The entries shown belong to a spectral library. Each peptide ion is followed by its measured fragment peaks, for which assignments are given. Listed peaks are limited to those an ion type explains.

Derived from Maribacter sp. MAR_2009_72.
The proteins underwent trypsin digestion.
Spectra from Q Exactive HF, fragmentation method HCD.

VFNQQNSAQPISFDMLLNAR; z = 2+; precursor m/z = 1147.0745
175.119 34 y1
219.149 36 a2
243.109 77 int(NQ)
246.156 35 y2
247.144 37 b2
257.124 15 int(QQ)
262.116 17 int(FN)
360.199 91 y3
361.188 31 b3
371.167 43 int(NQQ)
390.177 24 int(FNQ)
473.284 76 y4
485.209 17 int(NQQN)
489.246 48 b4
518.236 20 int(FNQQ)
586.368 45 y5
600.277 26 b5-NH3
617.304 48 b5
714.322 23 b6-NH3
717.407 136 y6
731.350 21 b6
801.353 24 b7-NH3
832.433 80 y7
871.407 16 b8-H2O
872.390 41 b8-NH3
889.413 30 b8
979.503 69 y8
999.467 16 b9-H2O
1000.451 41 b9-NH3
1017.474 33 b9
1066.534 234 y9
1179.617 29 y10
1258.664 21 y11-H2O
1259.648 32 y11-NH3
1276.672 999 y11
1386.721 30 y12-H2O
1387.708 98 y12-NH3
1404.731 158 y12
1475.767 139 y13
1562.800 136 y14
1659.818 29 y15-NH3
1676.844 151 y15
1787.881 26 y16-NH3
1804.908 53 y16
How sure: secure

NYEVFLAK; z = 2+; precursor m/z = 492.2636
72.081 121 Imm-V
84.045 32 Imm-E-H2O
84.081 176 Imm-K-NH3
86.097 999 Imm-L/I
87.056 52 a1
102.055 35 Imm-E
120.081 120 Imm-F
129.102 483 y1-H2O
130.086 131 y1-NH3
136.076 182 Imm-Y
147.113 222 y1
200.139 251 y2-H2O
201.123 33 y2-NH3
218.150 60 y2
250.118 138 a2
261.085 26 b2-NH3
278.113 28 b2
331.234 75 y3
478.303 59 y4
577.369 71 y5
688.400 40 y6-H2O
706.418 60 y6
How sure: secure

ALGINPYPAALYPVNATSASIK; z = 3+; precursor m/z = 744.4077
157.133 72 a2
169.134 209 int(PV-CO)
185.128 72 b2
197.128 103 int(PV)
201.124 42 y4-NH3^2
233.129 65 int(PY-CO)
240.134 81 int(PAA)
242.149 65 b3
261.124 60 int(PY)
311.172 92 int(PVN)
347.228 49 y3
353.218 52 int(PAAL)
375.164 61 int(NPY)
382.209 48 int(GINP)
469.276 40 b5
494.277 268 y10^2
500.251 59 int(PYPAA)
505.298 74 y5
516.279 41 int(PAALY)
575.808 72 y11^2
606.348 110 y6
613.334 83 int(PYPAAL)
677.384 99 y7
712.367 71 b7-NH3
729.393 110 b7
774.397 38 y8-NH3
791.425 455 y8
890.494 165 y9
897.479 113 b9
951.496 85 b10-NH3
968.520 336 b10
987.546 999 y10
1064.575 58 b11-NH3
1081.604 184 b11
1150.608 119 y11
1244.678 42 b12
How sure: secure

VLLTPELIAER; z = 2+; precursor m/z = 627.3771
102.055 113 Imm-E
175.119 318 y1
185.165 780 a2
213.160 861 b2
326.243 151 b3
414.234 330 y7^2
427.293 95 b4
512.295 69 y9-H2O^2
601.369 146 y5
827.463 999 y7
928.510 279 y8
1041.594 362 y9
How sure: secure

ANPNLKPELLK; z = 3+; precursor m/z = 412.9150
86.097 999 Imm-L/I
129.102 677 y1-H2O
130.086 420 y1-NH3
147.112 503 y1
158.092 115 a2
169.061 397 b2-NH3
184.108 58 int(NP-CO)
186.088 410 b2
212.102 360 int(NP)
227.104 75 int(PE)
260.197 88 y2
325.187 133 int(PNL)
340.186 137 int(PEL)
351.220 157 y9^3
373.282 75 y3
468.284 67 int(LKPE)
477.801 151 y8^2
484.320 63 y4-H2O
526.329 479 y9^2
599.375 569 y5
727.471 186 y6
840.549 166 y7
954.599 92 y8
How sure: secure

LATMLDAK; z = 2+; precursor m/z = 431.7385
74.061 33 Imm-T
84.081 197 Imm-K-NH3
86.097 999 Imm-L/I
88.040 20 Imm-D
104.053 20 Imm-M
129.102 280 y1-H2O
130.086 48 y1-NH3
147.113 160 y1
157.133 220 a2
185.128 131 b2
200.141 32 y2-H2O
201.123 21 y2-NH3
205.100 37 int(TM-CO)
218.150 150 y2
233.096 32 int(TM)
333.178 40 y3
360.159 19 int(MLD)
366.188 18 y7-H2O^2
399.210 25 b4-H2O
446.262 74 y4
577.303 23 y5
678.348 95 y6
731.379 17 y7-H2O
749.387 31 y7
How sure: secure